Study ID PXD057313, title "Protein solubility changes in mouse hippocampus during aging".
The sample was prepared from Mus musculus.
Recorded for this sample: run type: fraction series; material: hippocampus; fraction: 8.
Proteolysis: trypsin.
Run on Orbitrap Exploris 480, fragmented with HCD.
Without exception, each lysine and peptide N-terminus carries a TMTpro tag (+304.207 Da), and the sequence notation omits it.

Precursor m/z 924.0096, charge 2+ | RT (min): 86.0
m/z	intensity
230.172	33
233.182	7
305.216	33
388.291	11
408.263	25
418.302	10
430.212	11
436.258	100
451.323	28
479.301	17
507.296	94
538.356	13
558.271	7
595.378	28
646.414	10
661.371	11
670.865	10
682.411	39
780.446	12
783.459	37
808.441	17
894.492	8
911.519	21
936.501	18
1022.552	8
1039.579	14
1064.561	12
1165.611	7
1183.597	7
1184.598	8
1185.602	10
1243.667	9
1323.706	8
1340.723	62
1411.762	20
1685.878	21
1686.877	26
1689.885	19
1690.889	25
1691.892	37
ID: MAPGFQQTSGSK
Match probability: 99%
Not ruled out: nothing close
Theoretical neutral mass: 1845.9904 Da; Bond coverage: 11 of 11; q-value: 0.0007; Source protein: Glycerophosphodiester phosphodiesterase domain-containing protein 5 (Gdpd5, Q640M6); Organism: Mus musculus; Observed mass: 1846.005 Da; Order not shown by the fragments: none
Ion assignments:
305.216 intact tag
408.263 a1
430.212 PGFQ internal
436.258 b1
451.323 y1
479.301 a2
507.296 b2
538.356 y2
558.271 PGFQQ internal
595.378 y3
661.371 b4
670.865 y10²⁺
682.411 y4
780.446 a5
783.459 y5
808.441 b5
894.492 y6-NH3
911.519 y6
936.501 b6
1022.552 y7-NH3
1039.579 y7
1064.561 b7
1165.611 b8
1243.667 y9
1323.706 y10-NH3
1340.723 y10
1411.762 y11